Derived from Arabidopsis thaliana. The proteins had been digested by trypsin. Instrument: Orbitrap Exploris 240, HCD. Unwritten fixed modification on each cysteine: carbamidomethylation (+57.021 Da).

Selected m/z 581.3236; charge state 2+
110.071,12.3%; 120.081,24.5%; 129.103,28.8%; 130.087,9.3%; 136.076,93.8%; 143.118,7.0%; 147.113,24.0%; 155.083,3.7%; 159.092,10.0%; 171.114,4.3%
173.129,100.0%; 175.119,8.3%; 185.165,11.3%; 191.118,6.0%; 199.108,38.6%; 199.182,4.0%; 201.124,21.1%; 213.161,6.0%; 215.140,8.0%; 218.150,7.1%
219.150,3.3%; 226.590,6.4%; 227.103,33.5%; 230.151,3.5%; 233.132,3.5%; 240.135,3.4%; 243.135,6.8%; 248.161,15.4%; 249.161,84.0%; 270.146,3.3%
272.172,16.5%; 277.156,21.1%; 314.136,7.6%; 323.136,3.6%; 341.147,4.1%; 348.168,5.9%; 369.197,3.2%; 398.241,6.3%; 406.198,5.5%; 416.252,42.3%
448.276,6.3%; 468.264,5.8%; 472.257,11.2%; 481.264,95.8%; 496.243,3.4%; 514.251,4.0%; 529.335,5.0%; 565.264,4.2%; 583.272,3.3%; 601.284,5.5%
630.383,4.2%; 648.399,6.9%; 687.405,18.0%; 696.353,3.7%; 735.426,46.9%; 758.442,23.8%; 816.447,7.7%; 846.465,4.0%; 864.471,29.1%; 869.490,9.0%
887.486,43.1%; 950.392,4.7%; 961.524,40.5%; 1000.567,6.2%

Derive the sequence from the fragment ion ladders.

The precursor appears at m/z 581.3236 with charge 2+; its neutral mass is 1160.633 Da.

y ladder as read from the C-terminus, with water plus a proton (19.018) as the base:
y1 147.113: +128.095 = K
y2 248.161: +101.048 = T
y4 448.276: +200.115 = a gap that could be L/I + S, or T + V
y6 648.399: +200.123 = a gap that could be L/I + S, or T + V
y7 735.426: +87.027 = S
y8 864.471: +129.045 = E
y9 961.524: +97.053 = P
Last y ion to MH+: 200.12 = a gap that could be L/I + S, or T + V

b series, read from the N-terminus, starting from a proton (1.007):
b2 201.124: +200.117 = a gap that could be L/I + S, or T + V
b 514.251: +313.127 = an unresolved gap
b 601.284: +87.033 = S

Joining the ladders at b 601.284 and y 448.276: 113.09 = L/I

Putting the steps together: [gap 200.117]PESSL[gap 200.115]TK. This is not a full sequence. Mass does not tell L from I, so L stands for either.

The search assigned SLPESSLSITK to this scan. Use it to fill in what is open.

SL accounts for the 200.117 gap (calc. 200.116).
SI accounts for the 200.115 gap (calc. 200.116).
The whole peptide comes to 1160.629 Da, against 1160.633 measured.

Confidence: 99%
Identified fragments: y1-H2O at 129.103, y1-NH3 at 130.087, y1 at 147.113, a2 at 173.129, b2 at 201.124, y2-H2O at 230.151, y2 at 248.161, PES internal at 314.136, y4 at 448.276, y9-H2O^2 at 472.257, y9^2 at 481.264, b5-H2O at 496.243, b5 at 514.251, b6-H2O at 583.272, b6 at 601.284, y6-H2O at 630.383, y6 at 648.399, b7-H2O at 696.353, y7 at 735.426, y8-H2O at 846.465, y8 at 864.471, y9 at 961.524
Probable co-eluting peptide: YLEAGTLPTAK, 2+, precursor 582.32. Ions: y2 at 218.150, b2 at 277.156, b3 at 406.198, y4 at 416.252, y5 at 529.335, y7 at 687.405, y8 at 758.442, y9 at 887.486, y10 at 1000.567